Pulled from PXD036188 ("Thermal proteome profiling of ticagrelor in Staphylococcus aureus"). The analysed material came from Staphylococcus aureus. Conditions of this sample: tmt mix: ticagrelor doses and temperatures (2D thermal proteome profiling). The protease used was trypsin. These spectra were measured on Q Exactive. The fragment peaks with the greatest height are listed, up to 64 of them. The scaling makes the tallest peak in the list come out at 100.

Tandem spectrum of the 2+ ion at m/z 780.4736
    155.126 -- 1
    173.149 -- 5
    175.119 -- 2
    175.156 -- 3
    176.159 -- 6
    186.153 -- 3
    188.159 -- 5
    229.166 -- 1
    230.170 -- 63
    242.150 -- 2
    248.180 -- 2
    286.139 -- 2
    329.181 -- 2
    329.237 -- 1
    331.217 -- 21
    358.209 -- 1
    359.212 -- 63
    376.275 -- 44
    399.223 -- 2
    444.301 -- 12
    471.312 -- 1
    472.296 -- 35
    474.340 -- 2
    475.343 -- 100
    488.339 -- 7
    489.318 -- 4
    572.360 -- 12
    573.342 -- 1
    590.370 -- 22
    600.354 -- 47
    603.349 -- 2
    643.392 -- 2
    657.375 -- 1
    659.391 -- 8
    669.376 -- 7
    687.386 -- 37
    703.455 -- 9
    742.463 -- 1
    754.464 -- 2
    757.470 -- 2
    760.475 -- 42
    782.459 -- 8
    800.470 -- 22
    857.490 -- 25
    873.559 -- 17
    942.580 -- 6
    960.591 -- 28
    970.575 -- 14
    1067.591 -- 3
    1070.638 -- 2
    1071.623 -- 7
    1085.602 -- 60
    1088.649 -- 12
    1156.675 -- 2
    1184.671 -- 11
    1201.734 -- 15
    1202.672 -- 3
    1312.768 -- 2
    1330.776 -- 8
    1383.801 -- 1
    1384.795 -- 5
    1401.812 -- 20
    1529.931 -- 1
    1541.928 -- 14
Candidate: (tmt)-ELQSLGLDVK(tmt) [high]
Mods: a TMT 6/10/11-plex tag on the N-terminus and a TMT 6/10/11-plex tag on K10 | Precursor mass error: -0.6 ppm | Intensity explained: 88% | From protein: DNA-directed RNA polymerase subunit beta (rpoB, Q932F8) | Protein positions: 1134-1143 | Protein's organism: Staphylococcus aureus | Measured neutral mass: 1558.933 Da
Marked peaks:
  230.170 cleaved tag
  242.150 LQ internal
  286.139 GLD internal
  329.181 LQS internal
  331.217 a1
  359.212 b1
  376.275 y1
  399.223 LGLD internal
  444.301 a2
  472.296 b2
  475.343 y2
  572.360 a3
  573.342 y3-NH3
  590.370 y3
  600.354 b3
  659.391 a4
  669.376 b4-H2O
  687.386 b4
  703.455 y4
  742.463 y5-H2O
  760.475 y5
  782.459 b5-H2O
  800.470 b5
  857.490 b6
  873.559 y6
  942.580 y7-H2O
  960.591 y7
  970.575 b7
  1067.591 b8-H2O
  1070.638 y8-H2O
  1071.623 y8-NH3
  1085.602 b8
  1088.649 y8
  1156.675 a9
  1184.671 b9
  1201.734 y9